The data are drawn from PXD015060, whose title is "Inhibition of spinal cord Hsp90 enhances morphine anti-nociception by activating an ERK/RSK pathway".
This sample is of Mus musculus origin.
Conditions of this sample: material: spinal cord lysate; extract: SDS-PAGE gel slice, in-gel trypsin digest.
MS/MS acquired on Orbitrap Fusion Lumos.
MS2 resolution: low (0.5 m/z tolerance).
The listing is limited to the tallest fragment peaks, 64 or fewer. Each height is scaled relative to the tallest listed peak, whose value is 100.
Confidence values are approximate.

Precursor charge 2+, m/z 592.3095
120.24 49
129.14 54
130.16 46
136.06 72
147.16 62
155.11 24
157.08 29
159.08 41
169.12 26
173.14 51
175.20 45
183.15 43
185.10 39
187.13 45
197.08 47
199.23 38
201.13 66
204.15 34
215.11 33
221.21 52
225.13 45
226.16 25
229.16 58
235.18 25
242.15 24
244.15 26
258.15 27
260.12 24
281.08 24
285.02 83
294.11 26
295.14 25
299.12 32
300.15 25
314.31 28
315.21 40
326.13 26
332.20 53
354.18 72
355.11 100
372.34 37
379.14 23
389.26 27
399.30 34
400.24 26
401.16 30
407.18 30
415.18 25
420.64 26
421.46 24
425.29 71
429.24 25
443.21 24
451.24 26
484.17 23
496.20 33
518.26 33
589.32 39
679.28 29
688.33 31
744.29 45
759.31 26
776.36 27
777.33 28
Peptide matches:
* [-17.0265]-QLEAAVAWQGK, probability 99%
PTMs: ammonia loss on the N-terminus
Molecular formula: C54H82N14O16
Precursor error: +0.9 ppm
Stretches of unproven order: Q1-L2
Assigned peaks: {"b3": 354.18, "b4": 425.29, "y1": 147.16, "y1-H2O": 129.14, "y3": 332.20, "a2": 197.08, "b2": 225.13, "Imm-W": 159.08, "y5": 589.32, "y2": 204.15, "b5": 496.20, "y4": 518.26, "y6": 688.33, "b4-H2O": 407.18, "y7": 759.31, "a3": 326.13}